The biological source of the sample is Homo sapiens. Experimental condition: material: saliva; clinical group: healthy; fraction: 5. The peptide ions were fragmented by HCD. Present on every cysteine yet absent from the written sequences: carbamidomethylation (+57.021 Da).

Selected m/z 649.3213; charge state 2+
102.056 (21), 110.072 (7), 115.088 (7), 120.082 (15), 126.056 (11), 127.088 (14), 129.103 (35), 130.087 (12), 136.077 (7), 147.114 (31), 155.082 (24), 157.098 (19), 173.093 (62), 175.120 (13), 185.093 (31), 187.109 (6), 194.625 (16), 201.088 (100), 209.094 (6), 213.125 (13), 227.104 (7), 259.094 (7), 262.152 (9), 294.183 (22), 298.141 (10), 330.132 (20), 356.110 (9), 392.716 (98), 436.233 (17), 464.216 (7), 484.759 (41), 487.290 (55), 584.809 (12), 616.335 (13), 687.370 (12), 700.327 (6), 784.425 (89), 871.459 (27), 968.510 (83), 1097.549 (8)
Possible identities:
  AEEPSPAEPATAK (confident, 99%)
Theoretical neutral mass: 1296.6198 Da | Error: +6.4 ppm | From protein: Proline-rich protein 27 (PRR27, Q6MZM9) | Protein positions: 190-202 | Taxon: Homo sapiens | Residues whose order the peaks leave open: A1-E2, P9-A12
Annotation:
102.056 21 E immonium
110.072 7 ?
115.088 7 ?
120.082 15 ?
126.056 11 ?
127.088 14 ?
129.103 35 y(1)-H2O
130.087 12 y(1)-NH3
136.077 7 ?
147.114 31 y(1)
155.082 24 ?
157.098 19 int(PS-CO)
173.093 62 a(2)
175.120 13 ?
185.093 31 int(PS)
187.109 6 ?
194.625 16 ?
201.088 100 b(2)
209.094 6 int(EP-H2O)
213.125 13 ?
227.104 7 int(EP)
259.094 7 int(EE)
262.152 9 ?
294.183 22 ?
298.141 10 int(PAE)
330.132 20 b(3)
356.110 9 ?
392.716 98 y(8) 2+
436.233 17 y(9) 2+
464.216 7 ?
484.759 41 y(10) 2+
487.290 55 y(5)
584.809 12 ?
616.335 13 y(6)
687.370 12 y(7)
700.327 6 ?
784.425 89 y(8)
871.459 27 y(9)
968.510 83 y(10)
1097.549 8 y(11)